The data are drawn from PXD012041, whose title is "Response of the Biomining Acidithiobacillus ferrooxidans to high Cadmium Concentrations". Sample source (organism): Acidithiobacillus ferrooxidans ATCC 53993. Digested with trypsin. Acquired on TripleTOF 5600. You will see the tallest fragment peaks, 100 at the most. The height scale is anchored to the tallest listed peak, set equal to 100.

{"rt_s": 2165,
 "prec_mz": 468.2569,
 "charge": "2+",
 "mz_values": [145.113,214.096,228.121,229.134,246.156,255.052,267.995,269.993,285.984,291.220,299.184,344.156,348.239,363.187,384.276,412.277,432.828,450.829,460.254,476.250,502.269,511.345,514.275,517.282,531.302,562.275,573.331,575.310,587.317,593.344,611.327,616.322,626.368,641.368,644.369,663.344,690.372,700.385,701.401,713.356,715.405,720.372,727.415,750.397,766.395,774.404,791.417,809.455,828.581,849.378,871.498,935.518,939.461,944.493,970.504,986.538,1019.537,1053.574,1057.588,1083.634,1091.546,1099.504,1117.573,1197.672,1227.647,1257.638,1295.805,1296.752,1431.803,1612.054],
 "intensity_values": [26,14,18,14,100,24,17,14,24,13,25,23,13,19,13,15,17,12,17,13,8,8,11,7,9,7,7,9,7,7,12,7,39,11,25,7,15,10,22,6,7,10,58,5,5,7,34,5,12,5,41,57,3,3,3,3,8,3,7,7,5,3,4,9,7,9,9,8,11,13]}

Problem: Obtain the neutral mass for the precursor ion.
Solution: Subtract 1.00728 from the m/z and multiply the result by 2: 934.499 Da.

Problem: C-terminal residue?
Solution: Arginine (R)

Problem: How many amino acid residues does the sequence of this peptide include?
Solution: It contains 7 residues.

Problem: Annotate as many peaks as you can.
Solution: 246.156 y2 | 460.254 y4 | 573.331 y5 | 644.369 y6 | 363.187 b2 | 690.372 b5 | 229.134 y2-NH3 | 344.156 y3-NH3 | 626.368 y6-H2O | 299.184 b2-CH4SO

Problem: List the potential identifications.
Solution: [+144.1021]-M[+15.9949]AIVDAR (prob. 98%)

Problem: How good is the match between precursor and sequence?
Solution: The expected m/z is 468.2587, making the error -3.8 ppm.

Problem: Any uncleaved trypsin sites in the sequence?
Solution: There are none.

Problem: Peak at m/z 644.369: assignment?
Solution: The signal at m/z 644.369 is annotated y6: the last 6 residues (AIVDAR), charge 1+.

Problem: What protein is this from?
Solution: Transketolase (tkt-2, B7JBD0), residues 225 to 231.